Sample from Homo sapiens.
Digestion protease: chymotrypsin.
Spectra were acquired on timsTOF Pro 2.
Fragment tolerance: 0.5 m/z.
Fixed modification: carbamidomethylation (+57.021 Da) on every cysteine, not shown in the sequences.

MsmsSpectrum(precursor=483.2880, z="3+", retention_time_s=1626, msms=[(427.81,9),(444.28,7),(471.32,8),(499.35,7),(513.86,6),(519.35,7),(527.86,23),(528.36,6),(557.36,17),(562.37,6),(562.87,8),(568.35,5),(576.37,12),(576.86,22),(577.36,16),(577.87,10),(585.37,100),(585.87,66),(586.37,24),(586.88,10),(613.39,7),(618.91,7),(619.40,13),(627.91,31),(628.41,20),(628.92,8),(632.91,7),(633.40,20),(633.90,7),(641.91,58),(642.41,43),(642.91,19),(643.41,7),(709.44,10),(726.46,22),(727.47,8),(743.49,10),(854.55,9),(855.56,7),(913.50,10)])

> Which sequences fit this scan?
KKLENLKSLDLF (confidence 99%)

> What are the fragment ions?
b7^2+ (427.81); b4 (499.35); b9^2+ (527.86); y5-18 or b10-18^2+ (576.37); b10^2+ (585.37); b5 (613.39); b11-18^2+ (632.91); b11^2+ (641.91); b6 (726.46); b6 M+1 (727.47); b7 (854.55)

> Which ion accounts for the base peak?
The peak at m/z 585.37 comes from b10^2+, that is, the first 10 residues (KKLENLKSLD), charge 2+.

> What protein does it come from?
Acidic leucine-rich nuclear phosphoprotein 32 family member A (ANP32A, P39687), residues 110 to 121.

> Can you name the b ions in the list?
b4, b5, b6, b7, b9, b10 and b11.

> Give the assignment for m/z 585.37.
m/z 585.37 is assigned as b10^2+, that is, the first 10 residues (KKLENLKSLD), charge 2+.